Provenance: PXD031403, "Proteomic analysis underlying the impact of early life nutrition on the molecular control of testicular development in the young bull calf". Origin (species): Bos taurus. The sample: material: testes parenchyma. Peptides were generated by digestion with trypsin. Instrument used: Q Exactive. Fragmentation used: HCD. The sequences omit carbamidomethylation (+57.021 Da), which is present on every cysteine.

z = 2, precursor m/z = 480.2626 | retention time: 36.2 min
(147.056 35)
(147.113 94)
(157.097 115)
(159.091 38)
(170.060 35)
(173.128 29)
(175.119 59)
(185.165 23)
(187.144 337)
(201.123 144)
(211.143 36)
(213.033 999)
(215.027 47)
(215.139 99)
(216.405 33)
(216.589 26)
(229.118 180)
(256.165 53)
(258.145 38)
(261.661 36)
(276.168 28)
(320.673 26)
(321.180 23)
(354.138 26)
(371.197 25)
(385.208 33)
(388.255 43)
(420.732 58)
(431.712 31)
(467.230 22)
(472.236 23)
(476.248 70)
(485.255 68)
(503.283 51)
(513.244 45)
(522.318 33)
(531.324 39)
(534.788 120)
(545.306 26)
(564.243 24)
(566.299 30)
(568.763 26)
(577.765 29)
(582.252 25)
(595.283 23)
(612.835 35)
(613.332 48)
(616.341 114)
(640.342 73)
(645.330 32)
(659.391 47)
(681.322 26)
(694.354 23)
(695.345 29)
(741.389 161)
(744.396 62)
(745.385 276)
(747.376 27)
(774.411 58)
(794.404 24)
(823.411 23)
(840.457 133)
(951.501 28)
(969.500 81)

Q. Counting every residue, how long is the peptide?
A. The peptide has 8 residues.

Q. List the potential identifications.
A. TLEAQLER
Assignment confidence: firm
Not ruled out: none found

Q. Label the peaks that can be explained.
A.
ion	m/z
y1	175.119
y4	545.306
y5	616.341
y6	745.385
b2	215.139
y7-H2O	840.457
y7-H2O++	420.732
a2	187.144

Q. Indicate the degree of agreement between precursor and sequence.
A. The calculated m/z comes out at 480.2615, for an error of +2.4 ppm.

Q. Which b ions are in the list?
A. b2.